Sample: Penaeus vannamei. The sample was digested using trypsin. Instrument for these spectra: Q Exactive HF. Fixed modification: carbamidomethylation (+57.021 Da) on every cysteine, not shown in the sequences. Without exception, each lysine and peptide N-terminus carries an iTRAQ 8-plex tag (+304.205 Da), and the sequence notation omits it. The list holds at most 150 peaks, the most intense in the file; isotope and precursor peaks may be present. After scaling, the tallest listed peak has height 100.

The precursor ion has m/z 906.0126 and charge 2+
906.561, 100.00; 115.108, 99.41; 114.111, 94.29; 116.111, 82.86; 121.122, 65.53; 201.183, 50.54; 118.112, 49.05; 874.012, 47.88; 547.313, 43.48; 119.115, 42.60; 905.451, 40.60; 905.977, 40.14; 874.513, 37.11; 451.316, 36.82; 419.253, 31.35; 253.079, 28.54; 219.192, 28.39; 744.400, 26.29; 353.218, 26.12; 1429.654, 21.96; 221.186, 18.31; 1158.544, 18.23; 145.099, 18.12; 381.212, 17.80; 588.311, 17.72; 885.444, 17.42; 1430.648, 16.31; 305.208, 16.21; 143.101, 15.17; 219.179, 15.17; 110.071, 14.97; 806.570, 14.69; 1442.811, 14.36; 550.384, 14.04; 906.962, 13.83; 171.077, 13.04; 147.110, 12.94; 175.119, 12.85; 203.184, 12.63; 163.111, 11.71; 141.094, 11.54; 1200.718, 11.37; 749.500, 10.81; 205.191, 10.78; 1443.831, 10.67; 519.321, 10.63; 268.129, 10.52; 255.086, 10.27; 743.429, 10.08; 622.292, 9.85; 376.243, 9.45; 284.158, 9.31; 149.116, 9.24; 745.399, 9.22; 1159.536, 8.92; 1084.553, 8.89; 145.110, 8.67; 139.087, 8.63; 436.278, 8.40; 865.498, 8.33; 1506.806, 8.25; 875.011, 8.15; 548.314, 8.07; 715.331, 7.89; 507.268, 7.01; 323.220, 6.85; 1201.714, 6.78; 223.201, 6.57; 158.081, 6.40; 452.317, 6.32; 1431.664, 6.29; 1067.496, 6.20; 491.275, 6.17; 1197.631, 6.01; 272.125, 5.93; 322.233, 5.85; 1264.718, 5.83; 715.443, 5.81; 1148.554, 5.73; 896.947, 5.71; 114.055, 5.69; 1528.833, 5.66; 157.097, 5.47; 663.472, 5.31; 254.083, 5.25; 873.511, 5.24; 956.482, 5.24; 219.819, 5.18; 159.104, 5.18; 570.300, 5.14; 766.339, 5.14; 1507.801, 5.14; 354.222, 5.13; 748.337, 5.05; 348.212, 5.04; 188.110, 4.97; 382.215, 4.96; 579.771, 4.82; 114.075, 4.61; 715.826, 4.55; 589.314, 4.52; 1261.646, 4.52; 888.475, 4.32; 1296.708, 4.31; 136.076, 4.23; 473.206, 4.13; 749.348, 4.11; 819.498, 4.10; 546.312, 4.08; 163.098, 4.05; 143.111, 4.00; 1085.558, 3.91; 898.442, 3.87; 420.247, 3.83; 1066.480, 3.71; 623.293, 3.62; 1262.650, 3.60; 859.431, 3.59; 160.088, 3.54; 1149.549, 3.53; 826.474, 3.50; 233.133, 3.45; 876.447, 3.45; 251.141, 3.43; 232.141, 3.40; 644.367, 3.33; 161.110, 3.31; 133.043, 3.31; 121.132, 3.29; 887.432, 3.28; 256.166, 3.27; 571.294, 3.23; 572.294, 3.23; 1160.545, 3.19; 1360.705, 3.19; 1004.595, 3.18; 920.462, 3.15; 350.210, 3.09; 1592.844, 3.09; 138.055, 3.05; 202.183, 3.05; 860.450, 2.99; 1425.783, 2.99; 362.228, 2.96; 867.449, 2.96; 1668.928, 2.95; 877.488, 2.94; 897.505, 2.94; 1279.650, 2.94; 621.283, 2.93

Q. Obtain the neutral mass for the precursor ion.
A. From (m/z − 1.00728) × 2 we get 1810.011 Da.

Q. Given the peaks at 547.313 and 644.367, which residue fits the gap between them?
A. Spacing 97.054 -> proline (P), residue mass 97.053.

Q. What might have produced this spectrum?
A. NQPVM[+15.9949]EEIVK
Confidence: 99%

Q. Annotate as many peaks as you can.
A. 114.11 reporter, 115.11 reporter, 116.11 reporter, 118.11 reporter, 119.12 reporter, 121.12 reporter, 419.25 b1, 451.32 y1, 452.32 y1 isotope, 519.32 a2, 547.31 b2, 548.31 b2 isotope, 550.38 y2, 644.37 b3, 663.47 y3, 715.44 a4, 743.43 b4, 826.47 b5-CH4SO, 874.01 precursor-CH4SO^2+, 874.51 precursor-CH4SO^2+ isotope, 875.01 precursor-CH4SO^2+ 2nd isotope, 897.51 precursor-NH3^2+, 1004.60 y6-CH4SO, 1084.55 b7-CH4SO, 1085.56 b7-CH4SO isotope, 1148.55 b7, 1149.55 b7 isotope, 1197.63 b8-CH4SO, 1200.72 y8-CH4SO, 1201.71 y8-CH4SO isotope, 1261.65 b8, 1262.65 b8 isotope, 1264.72 y8, 1296.71 b9-CH4SO, 1360.71 b9

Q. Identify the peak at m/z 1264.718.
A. The ion y8 accounts for m/z 1264.718: the last 8 residues (PVMEEIVK), charge 1+.

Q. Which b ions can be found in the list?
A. b1, b2, b3, b4, b7, b8 and b9.